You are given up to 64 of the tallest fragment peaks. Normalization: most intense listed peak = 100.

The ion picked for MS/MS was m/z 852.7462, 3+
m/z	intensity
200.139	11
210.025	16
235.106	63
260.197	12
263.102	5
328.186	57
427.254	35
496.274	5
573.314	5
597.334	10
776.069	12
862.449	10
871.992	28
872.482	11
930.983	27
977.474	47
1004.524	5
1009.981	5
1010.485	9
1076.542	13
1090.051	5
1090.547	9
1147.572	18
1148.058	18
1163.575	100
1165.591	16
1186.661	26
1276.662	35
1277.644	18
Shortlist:
* DFDGNFSWDSAKPEASKISVDLK | good, 90%
Molecular formula: C114H170N28O39 | Monoisotopic mass: 2555.2180 Da | Explained intensity: 36% | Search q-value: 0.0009 | Protein match: UPF0312 protein PP_4981 (PP_4981, Q88D47) | Position in protein: 55-77 | Observed mass: 2555.217 Da | Residues the ladder does not order: D1-F2, G4-N5, S7-K12, P13-D21, L22-K23
Matched peaks: 260.197 = y2; 1186.661 = y11; 930.983 = y17^2+; 1004.524 = y18^2+; 1090.051 = y20^2+; 1147.572 = y21^2+; 263.102 = b2; 235.106 = a2; 328.186 = int VDL; 1090.547 = y20^2+ isotope

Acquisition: The sample was taken from Pseudomonas putida KT2440. Conditions of this sample: strain: PaW85 (KT2440 isogenic); material: whole cells; genotype: rluA deletion; medium: M9 glucose + casamino acids; time: mid-log phase. Proteolysis was carried out with trypsin. Tandem mass spectra were obtained on LTQ Orbitrap XL.